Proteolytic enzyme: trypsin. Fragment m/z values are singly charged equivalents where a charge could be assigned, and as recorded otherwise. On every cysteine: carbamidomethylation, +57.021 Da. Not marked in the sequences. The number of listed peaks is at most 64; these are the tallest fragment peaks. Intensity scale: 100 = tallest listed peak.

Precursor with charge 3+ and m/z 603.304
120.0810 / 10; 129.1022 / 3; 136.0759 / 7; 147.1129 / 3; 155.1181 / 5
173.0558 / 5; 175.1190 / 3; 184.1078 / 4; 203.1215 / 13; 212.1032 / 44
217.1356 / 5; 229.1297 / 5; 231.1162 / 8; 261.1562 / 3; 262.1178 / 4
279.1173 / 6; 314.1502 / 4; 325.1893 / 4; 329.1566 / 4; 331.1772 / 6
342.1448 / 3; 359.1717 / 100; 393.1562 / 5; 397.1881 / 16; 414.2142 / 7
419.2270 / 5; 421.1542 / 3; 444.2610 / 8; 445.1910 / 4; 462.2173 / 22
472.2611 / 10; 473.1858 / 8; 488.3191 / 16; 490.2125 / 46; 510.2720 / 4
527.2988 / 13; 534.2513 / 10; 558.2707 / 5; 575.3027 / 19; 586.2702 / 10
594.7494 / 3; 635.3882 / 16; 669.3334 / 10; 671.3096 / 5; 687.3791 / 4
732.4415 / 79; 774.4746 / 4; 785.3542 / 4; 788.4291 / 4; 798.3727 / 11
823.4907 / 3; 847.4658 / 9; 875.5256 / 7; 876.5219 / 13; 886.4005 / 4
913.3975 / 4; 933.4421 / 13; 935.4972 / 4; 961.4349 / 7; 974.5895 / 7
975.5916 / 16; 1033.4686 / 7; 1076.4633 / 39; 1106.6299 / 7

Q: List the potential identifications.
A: GDRPKDEYDPFSLLR
Est. probability: 99%
Alternatives: none

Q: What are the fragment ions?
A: 120.0810 -> imm. F, 136.0759 -> imm. Y, 173.0558 -> b2, 175.1190 -> y1, 329.1566 -> b3, 488.3191 -> y4, 635.3882 -> y5, 669.3334 -> b6, 732.4415 -> y6, 798.3727 -> b7, 847.4658 -> y7, 933.4421 -> a8, 961.4349 -> b8, 1076.4633 -> b9